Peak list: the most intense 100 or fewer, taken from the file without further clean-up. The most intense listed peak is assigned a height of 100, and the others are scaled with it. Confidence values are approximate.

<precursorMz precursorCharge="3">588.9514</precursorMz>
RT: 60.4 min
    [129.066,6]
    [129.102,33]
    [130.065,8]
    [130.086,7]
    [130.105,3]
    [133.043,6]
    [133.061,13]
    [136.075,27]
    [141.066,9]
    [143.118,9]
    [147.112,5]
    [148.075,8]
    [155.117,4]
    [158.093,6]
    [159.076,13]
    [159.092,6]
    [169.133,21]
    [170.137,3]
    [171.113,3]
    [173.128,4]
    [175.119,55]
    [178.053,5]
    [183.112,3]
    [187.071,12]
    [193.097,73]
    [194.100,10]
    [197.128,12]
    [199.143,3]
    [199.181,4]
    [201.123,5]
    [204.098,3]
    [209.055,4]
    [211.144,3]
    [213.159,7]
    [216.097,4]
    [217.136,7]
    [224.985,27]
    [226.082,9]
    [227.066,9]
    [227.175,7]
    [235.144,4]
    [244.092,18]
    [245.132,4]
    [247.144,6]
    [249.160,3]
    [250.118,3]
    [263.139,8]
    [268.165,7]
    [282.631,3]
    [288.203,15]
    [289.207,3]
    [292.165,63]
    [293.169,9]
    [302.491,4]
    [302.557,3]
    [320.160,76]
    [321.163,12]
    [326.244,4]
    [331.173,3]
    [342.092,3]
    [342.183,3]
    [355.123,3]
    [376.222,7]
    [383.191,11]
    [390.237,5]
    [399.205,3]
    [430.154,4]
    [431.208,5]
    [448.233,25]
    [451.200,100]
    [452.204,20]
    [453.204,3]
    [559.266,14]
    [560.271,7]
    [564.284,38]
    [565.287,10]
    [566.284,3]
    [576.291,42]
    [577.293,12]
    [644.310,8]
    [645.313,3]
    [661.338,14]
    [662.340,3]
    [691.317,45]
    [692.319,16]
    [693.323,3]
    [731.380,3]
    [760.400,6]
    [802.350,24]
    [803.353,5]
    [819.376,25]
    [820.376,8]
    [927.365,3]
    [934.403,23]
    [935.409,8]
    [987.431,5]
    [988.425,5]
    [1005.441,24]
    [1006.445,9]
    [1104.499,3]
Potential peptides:
1. (+57.02)-YVMLPVADQDQC(+57.02)IR (medium)
Peak annotations: imm(C(cam)) 133.043, imm(Y) 136.075, int VA-CO 143.118, y1-NH3 158.093, int AD-CO 159.076, int PV-CO 169.133, int PV-CO isotope 170.137, int VA 171.113, y1 175.119, int AD 187.071, a1 193.097, a1 isotope 194.100, int PV 197.128, int LP 211.144, int DQ-CO 216.097, int ML-CO 217.136, int DQ 244.092, int ML 245.132, int PVA 268.165, y2 288.203, y2 isotope 289.207, a2 292.165, a2 isotope 293.169, b2 320.160, b2 isotope 321.163, int MLP 342.183, int PVAD 383.191, int ADQD 430.154, y3-NH3 431.208, y3 448.233, b3 451.200, b3 isotope 452.204, b3 2nd isotope 453.204, y4-NH3 559.266, y4-NH3 isotope 560.271, b4 564.284, b4 isotope 565.287, y4 576.291, y4 isotope 577.293, b5 661.338, b5 isotope 662.340, y5 691.317, y5 isotope 692.319, y5 2nd isotope 693.323, b6 760.400, y6-NH3 802.350, y6-NH3 isotope 803.353, y6 819.376, y6 isotope 820.376, y7 934.403, y7 isotope 935.409, y8-H2O 987.431, y8-H2O isotope 988.425, y8 1005.441, y8 isotope 1006.445, y9 1104.499

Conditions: The sample comes from Homo sapiens. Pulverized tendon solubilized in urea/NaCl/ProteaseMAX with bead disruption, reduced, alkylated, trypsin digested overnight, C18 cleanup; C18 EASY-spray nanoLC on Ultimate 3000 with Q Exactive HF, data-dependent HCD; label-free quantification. Experimental condition: material: Achilles tendon biopsy; clinical group: acute Achilles tendon rupture; method: C18 nanoLC, Q Exactive HF, data-dependent HCD. Digest: trypsin. For these spectra the fragmentation method was HCD.